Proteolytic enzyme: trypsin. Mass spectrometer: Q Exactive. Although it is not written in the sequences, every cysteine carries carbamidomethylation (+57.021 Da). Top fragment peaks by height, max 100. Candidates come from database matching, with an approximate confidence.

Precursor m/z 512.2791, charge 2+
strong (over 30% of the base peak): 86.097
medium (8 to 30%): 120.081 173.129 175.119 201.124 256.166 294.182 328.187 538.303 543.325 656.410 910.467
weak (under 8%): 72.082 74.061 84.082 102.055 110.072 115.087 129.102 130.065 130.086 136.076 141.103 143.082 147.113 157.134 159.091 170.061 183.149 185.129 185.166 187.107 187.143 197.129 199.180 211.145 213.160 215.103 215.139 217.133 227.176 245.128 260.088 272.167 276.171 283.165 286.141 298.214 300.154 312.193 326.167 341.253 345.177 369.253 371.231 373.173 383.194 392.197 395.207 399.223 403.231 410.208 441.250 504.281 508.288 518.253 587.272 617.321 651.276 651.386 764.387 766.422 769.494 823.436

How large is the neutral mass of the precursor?
1022.544 Da, where the mass equals 2 times (m/z − 1.00728).

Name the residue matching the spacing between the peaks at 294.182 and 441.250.
A difference of 147.068 is observed; it matches phenylalanine (F), residue mass 147.068.

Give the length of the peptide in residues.
Number of residues: 9.

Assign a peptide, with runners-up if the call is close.
ISGDIPFFK
How sure: 99%

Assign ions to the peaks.
84.082: imm(K-NH3), 86.097: imm(L/I), 120.081: imm(F), 129.102: y1-H2O, 130.086: y1-NH3, 147.113: y1, 173.129: a2, 183.149: internal IP-CO, 201.124: b2, 211.145: internal IP, 217.133: internal PF-CO, 245.128: internal PF, 260.088: internal SGD, 276.171: y2-H2O, 286.141: internal GDI, 294.182: y2, 345.177: a4, 373.173: b4, 383.194: internal GDIP, 392.197: internal PFF, 441.250: y3, 538.303: y4, 651.386: y5, 823.436: y7, 910.467: y8
Probable second peptide in the scan: AALILPTLGR (2+), giving 143.082: b2, 175.119: y1, 256.166: b3, 543.325: y5, 656.410: y6, 769.494: y7